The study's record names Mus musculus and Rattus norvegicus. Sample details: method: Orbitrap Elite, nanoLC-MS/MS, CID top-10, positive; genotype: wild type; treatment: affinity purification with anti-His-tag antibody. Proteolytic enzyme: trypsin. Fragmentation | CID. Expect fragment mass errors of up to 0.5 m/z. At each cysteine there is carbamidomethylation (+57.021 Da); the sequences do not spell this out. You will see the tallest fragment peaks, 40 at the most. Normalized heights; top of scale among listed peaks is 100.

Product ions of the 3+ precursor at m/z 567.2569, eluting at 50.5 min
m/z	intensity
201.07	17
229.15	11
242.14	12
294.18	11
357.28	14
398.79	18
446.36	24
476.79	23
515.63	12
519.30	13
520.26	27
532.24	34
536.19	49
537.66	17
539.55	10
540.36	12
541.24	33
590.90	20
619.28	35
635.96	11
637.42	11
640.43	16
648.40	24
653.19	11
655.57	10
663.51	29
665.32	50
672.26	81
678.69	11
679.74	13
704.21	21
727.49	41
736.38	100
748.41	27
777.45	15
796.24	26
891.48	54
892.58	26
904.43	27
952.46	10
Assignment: DLQYVEK[Formyl]MENQM[Oxidation]K - good
Chemical formula: C71H114N18O26S2; Calculated monoisotopic mass: 1698.7593 Da; Precursor error: -6.1 ppm; Backbone bonds with an ion: 10 of 12; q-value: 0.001; Neutral mass: 1698.749 Da; Order not fixed by the main ion series: D1-L2, N10-Q11
Fragment assignments:
201.07	17	a2
229.15	11	b2
242.14	12	?
294.18	11	y2
357.28	14	b3
398.79	18	y6²⁺
446.36	24	?
476.79	23	y7²⁺
515.63	12	?
519.30	13	?
520.26	27	b4
532.24	34	y8-H2O²⁺
536.19	49	y4
537.66	17	?
539.55	10	?
540.36	12	?
541.24	33	y8²⁺
590.90	20	y9²⁺
619.28	35	b5
635.96	11	?
637.42	11	?
640.43	16	?
648.40	24	?
653.19	11	?
655.57	10	?
663.51	29	?
665.32	50	y5
672.26	81	y10²⁺
678.69	11	?
679.74	13	?
704.21	21	b11²⁺
727.49	41	y11-H2O²⁺
736.38	100	y11²⁺
748.41	27	b6
777.45	15	b12²⁺
796.24	26	y6
891.48	54	?
892.58	26	?
904.43	27	b7
952.46	10	y7